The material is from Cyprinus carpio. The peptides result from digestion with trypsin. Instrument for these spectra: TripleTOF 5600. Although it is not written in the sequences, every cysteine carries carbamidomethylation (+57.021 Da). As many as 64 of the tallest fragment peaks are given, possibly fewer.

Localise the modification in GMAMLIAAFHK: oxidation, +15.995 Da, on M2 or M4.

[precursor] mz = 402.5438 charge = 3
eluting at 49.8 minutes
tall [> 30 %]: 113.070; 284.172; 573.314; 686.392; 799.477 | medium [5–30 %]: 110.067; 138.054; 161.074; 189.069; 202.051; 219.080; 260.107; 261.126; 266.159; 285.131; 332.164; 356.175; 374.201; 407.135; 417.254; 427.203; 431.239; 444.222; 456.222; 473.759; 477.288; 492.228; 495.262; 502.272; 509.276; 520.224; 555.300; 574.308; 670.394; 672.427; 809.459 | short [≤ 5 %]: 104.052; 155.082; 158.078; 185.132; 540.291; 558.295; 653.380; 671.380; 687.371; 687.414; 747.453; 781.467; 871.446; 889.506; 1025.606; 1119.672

It is M4, and not M2, that fits b2 at 189.069, b3 at 260.107 and y9^2+ at 509.276. M4 bears the modification, and the peptide is GMAM[+15.9949]LIAAFHK.

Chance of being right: 0.99
Assignments:
y2 284.172
y3 431.239
y4 502.272
y5 573.314
y6 686.392
y7 799.477
y8^2+ 473.759
y9^2+ 509.276
b2 189.069
b3 260.107
b4 407.135
b5 520.224
y2-18 266.159
b5-64 456.222
a2 161.074
a5 492.228
int AM[+15.9949] 219.080
int M[+15.9949]L 261.126
int FH 285.131
int AM[+15.9949]L 332.164
immonium M 104.052